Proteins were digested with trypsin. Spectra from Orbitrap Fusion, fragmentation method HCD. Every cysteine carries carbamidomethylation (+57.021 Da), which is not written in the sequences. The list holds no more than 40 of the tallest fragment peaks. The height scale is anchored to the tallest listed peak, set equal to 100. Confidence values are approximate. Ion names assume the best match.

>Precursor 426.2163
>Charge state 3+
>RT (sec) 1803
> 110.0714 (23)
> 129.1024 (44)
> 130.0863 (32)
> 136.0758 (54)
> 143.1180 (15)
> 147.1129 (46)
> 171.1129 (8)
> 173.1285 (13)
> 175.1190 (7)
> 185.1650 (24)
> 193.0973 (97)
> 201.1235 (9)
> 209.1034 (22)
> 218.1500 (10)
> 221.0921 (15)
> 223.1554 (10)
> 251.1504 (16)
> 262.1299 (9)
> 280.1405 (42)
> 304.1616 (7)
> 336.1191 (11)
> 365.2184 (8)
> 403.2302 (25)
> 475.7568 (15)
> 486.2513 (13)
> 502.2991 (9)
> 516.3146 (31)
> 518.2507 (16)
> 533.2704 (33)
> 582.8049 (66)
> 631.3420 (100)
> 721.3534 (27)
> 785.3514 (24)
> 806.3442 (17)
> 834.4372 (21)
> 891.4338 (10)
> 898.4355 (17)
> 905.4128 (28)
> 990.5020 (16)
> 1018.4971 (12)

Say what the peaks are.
{"y1": 147.1129, "y2": 218.1500, "y3": 365.2184, "y7": 785.3514, "y8": 898.4355, "y9^2": 518.2507, "b2": 171.1129, "y1-H2O": 129.1024, "y1-NH3": 130.0863, "y2-NH3": 201.1235, "y7-CH4SO": 721.3534, "y8-CH4SO": 834.4372, "y9-CH4SO^2": 486.2513, "a2": 143.1180, "internal AAH": 280.1405, "immonium H": 110.0714}

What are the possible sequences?
VAAHLGSM(+15.99)EFAK
Posterior probability: 99%
Competing matches: none close